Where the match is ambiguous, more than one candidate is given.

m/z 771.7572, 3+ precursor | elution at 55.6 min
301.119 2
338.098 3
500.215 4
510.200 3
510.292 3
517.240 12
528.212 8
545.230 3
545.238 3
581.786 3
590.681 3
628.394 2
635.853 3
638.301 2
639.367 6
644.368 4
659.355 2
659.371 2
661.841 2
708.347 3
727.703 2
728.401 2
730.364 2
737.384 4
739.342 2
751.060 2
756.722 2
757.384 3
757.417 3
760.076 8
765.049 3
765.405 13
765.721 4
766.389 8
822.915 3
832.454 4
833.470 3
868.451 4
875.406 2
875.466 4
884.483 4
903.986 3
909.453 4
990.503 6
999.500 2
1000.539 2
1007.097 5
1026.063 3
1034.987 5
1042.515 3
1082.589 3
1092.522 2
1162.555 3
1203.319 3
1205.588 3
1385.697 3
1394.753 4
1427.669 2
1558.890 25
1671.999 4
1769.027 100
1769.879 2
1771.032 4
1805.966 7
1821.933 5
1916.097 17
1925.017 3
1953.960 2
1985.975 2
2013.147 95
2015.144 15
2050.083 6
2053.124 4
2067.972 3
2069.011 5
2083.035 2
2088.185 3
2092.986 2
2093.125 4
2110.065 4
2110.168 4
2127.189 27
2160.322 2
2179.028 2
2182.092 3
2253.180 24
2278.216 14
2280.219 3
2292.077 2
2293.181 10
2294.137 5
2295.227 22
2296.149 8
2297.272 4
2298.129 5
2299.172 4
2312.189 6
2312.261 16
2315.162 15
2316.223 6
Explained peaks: 1558.890 y13, 1769.027 y15 +PL, 1916.097 y16 +F, 2013.147 y17 +P, 2127.189 y18 +N, 301.119 b3 +ADN, 545.238 b5 +PF, 2110.168 y18-NH3, 528.212 b5-NH3, 517.240 a5
Call: ADNPFPLPVDQIVFDKLKEK - 0.90
Modifications: none; Theoretical neutral mass: 2312.2416 Da; Precursor error: +3.5 ppm; Intensity explained: 41%; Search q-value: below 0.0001; Source protein: NUDIX hydrolase (D1632_09770, A0A3M7LAW0); Location: 117-136; Stretches of unproven order: A1-D2, P6-L7, P8-K20

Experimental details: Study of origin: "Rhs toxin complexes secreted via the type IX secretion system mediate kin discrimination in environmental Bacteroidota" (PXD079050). The biological source of the sample is Chryseobacterium nematophagum. Proteolytic enzyme: trypsin. Mass spectrometer used: timsTOF HT.